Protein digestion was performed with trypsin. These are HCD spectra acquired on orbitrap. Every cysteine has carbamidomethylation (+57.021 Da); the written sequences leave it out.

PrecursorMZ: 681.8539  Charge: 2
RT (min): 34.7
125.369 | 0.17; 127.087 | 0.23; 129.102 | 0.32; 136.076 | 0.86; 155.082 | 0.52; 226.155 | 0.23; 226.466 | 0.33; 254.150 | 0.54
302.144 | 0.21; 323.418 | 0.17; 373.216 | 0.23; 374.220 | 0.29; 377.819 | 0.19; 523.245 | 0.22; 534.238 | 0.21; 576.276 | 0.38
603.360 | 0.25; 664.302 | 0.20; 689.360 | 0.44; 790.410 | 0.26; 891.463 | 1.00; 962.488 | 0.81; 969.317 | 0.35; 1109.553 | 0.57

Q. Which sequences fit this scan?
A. GPVFATTISDAAGR
Chance of being right: 99%

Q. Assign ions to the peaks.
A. 374.220 (y4+), 576.276 (y6+), 689.360 (y7+), 790.410 (y8+), 891.463 (y9+), 962.488 (y10+), 1109.553 (y11+), 155.082 (b2+), 254.150 (b3+), 127.087 (a2+), 226.155 (a3+)

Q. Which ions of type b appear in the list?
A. b2 and b3.

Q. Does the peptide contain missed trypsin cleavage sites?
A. No, none.